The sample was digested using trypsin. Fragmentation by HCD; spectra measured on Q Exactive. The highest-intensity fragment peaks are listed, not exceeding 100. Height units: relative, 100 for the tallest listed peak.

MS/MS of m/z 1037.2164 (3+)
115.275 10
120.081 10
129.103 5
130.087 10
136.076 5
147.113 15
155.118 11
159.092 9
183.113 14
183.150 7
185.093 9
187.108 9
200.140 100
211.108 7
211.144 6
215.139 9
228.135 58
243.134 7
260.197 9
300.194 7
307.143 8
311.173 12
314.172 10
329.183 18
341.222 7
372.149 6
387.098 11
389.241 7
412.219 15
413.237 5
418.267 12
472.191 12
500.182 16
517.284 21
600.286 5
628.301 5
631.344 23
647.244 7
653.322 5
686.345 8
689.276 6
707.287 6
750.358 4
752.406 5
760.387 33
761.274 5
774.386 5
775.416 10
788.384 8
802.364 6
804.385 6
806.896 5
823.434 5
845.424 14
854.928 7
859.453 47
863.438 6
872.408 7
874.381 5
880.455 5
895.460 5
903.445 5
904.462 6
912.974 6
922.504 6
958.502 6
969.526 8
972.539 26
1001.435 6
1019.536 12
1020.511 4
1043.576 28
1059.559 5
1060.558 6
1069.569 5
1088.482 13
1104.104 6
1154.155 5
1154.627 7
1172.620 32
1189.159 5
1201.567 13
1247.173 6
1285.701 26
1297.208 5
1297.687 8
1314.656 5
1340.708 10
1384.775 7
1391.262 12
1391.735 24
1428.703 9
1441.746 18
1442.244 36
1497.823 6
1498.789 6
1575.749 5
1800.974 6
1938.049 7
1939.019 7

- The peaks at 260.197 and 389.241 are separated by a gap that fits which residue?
  The gap comes to 129.044. The residue that fits is glutamate (E), residue mass 129.043.

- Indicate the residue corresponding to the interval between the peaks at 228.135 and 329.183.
  A residue mass of 101.048, that of threonine (T), matches the observed gap of 101.048.

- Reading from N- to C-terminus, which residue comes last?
  Lysine (K).

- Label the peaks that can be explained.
  129.10,y1-H2O
130.09,y1-NH3
147.11,y1
200.14,a2
211.11,b2-NH3
215.14,LT internal
228.14,b2
243.13,IE internal
260.20,y2
311.17,b3-H2O
314.17,IEA internal
329.18,b3
341.22,AVAV internal
389.24,y3
412.22,b4-H2O
413.24,VIEA internal
631.34,y5
760.39,y6
804.39,b8
806.90,b16++
854.93,b17-NH3++
859.45,y7
863.44,b17++
903.45,b9
904.46,b18-NH3++
912.97,b18++
969.53,b19++
972.54,y8
1043.58,y9
1060.56,b21-H2O++
1104.10,y20++
1172.62,b12
1189.16,y22++
1285.70,y11
1297.21,y24++
1340.71,y25++
1384.78,y12
1441.75,y27++
1442.24,y27++ isotope
1800.97,y16

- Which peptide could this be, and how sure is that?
  NLTTSTDAVAVVHSTDLVIEAIVENQEIK (very high, 99%)